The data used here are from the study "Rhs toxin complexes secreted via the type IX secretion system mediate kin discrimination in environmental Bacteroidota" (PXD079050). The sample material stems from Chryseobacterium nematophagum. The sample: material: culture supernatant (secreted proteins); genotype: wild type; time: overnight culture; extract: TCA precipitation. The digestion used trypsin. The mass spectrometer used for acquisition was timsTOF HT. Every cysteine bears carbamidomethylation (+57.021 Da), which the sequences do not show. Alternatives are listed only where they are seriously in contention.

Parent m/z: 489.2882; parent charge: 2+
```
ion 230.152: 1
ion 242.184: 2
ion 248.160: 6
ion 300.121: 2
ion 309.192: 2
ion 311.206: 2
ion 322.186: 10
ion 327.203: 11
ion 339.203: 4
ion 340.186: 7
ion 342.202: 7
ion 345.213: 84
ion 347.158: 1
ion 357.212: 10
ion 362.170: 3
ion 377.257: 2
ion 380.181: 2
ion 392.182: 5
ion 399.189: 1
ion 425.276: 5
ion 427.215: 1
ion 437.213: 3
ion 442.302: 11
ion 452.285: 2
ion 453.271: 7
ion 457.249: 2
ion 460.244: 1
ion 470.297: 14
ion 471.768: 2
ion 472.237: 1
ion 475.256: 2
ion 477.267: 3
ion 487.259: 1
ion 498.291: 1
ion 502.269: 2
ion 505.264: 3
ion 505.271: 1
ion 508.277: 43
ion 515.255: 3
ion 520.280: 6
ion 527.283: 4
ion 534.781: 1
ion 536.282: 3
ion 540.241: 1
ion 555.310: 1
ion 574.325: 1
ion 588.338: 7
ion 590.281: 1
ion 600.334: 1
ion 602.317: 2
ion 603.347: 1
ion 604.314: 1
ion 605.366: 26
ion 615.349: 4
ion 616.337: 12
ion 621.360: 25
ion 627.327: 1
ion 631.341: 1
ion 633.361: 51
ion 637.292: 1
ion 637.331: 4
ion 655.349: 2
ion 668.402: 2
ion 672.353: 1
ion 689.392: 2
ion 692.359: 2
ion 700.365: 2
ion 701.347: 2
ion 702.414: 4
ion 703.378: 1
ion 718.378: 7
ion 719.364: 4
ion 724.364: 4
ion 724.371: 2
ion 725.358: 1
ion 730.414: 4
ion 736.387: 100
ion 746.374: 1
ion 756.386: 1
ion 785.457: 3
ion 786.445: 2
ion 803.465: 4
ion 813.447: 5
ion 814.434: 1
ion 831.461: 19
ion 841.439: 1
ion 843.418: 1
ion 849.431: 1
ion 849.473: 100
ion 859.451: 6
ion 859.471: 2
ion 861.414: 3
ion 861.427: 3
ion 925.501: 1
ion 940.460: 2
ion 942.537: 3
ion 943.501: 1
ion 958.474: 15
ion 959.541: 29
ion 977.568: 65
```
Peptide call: KLDIYPTK
Confidence: 99%
Could also be: none
PTMs: none; Elemental formula: C46H76N10O13; Calculated mass: 976.5593 Da; Precursor error: +2.6 ppm; Matched intensity: 78%; Bond coverage: 7 of 7; Observed mass: 976.562 Da; Order not fixed by the main ion series: none
Peak annotations: y2 = 248.160 | y3 = 345.213 | y4 = 508.277 | y5 = 621.360 | y6 = 736.387 | y7 = 849.473 | b2 = 242.184 | b3 = 357.212 | b4 = 470.297 | b5 = 633.361 | b6 = 730.414 | b7 = 831.461 | y2-H2O = 230.152 | y3-H2O = 327.203 | y5-H2O = 603.347 | y6-H2O = 718.378 | y6-NH3 = 719.364 | b3-H2O = 339.203 | b3-NH3 = 340.186 | b4-H2O = 452.285 | b4-NH3 = 453.271 | b5-H2O = 615.349 | b5-NH3 = 616.337 | b7-H2O = 813.447 | b7-NH3 = 814.434 | a4 = 442.302 | a5 = 605.366 | a6 = 702.414 | a7 = 803.465 | precursor = 977.568 | internal LDI = 342.202 | internal YPT = 362.170 | internal DIY = 392.182 | internal IYPT = 475.256 | internal LDIY = 505.264